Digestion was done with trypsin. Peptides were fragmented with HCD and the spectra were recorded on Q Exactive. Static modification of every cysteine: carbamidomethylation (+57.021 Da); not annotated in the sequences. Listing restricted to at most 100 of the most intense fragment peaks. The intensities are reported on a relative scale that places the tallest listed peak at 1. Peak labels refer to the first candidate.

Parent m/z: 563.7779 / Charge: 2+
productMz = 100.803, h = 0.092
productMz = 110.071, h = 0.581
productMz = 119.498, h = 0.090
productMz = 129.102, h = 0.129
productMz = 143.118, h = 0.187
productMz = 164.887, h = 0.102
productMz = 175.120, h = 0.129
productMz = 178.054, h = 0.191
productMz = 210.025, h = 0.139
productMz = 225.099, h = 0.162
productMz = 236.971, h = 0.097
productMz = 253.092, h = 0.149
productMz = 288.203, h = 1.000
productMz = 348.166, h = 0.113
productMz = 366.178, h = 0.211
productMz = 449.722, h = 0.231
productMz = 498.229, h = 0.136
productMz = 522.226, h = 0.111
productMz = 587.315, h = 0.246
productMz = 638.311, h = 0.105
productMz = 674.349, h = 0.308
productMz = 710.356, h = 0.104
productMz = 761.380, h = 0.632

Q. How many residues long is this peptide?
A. Its length is 10 residues.

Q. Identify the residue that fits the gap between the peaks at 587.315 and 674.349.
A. The observed gap, 87.034, agrees with the residue mass of serine (S), 87.032.

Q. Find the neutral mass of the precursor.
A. 1125.541 Da, from (m/z − 1.00728) × 2.

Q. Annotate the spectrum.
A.
  110.071 imm H
  175.120 y1
  225.099 int(HS)
  253.092 int(DH)
  288.203 y2
  348.166 b3-18
  366.178 b3
  449.722 y8^2
  498.229 y9-18^2
  522.226 b5-18
  587.315 y5
  674.349 y6
  761.380 y7

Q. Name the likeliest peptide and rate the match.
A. LDHSSPSDLR (confidence 99%)

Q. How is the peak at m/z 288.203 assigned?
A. The ion observed at m/z 288.203 is y2. It represents the last 2 residues (LR), charge 1+.

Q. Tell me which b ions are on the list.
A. b3.